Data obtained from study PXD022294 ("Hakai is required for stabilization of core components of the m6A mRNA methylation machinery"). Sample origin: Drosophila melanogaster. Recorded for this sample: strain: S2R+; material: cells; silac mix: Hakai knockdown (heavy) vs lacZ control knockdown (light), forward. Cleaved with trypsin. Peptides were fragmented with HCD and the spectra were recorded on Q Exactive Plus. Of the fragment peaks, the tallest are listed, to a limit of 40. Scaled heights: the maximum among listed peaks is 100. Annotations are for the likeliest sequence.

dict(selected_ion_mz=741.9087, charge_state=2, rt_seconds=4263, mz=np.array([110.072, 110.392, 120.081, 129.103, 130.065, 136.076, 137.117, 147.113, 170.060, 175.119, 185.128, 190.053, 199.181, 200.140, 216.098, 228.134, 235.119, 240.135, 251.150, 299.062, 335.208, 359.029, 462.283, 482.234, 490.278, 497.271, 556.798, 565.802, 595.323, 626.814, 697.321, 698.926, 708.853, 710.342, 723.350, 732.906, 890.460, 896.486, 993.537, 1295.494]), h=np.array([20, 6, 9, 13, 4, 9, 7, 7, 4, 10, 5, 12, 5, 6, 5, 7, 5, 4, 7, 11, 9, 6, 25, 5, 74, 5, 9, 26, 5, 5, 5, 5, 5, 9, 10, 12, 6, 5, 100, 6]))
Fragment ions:
- 175.119: y1+
- 482.234: y4+
- 595.323: y5+
- 896.486: y8+
- 993.537: y9+
- 497.271: y9++
- 565.802: y10++
- 240.135: b2+
- 490.278: b4+
- 556.798: y10-H2O++
- 335.208: b3-H2O+
- 462.283: a4+
- 732.906: parent-H2O++
- 235.119: int(HP)
- 251.150: int(IH)
- 110.072: Imm-H
- 136.076: Imm-Y
Putative peptide: [Gln->pyro-Glu]-QKIHPTSIISGYR (confidence 99%)
Mods: cyclisation to pyroglutamate on the N-terminus
Molecular formula: C67H107N19O19
Monoisotopic mass: 1481.7991 Da
Matched intensity: 68%
Backbone bonds with an ion: 7 of 12
Protein: T-complex protein 1 subunit alpha (CCT1, P12613)
Order not shown by the fragments: Q1-K2, T6-I8, S10-Y12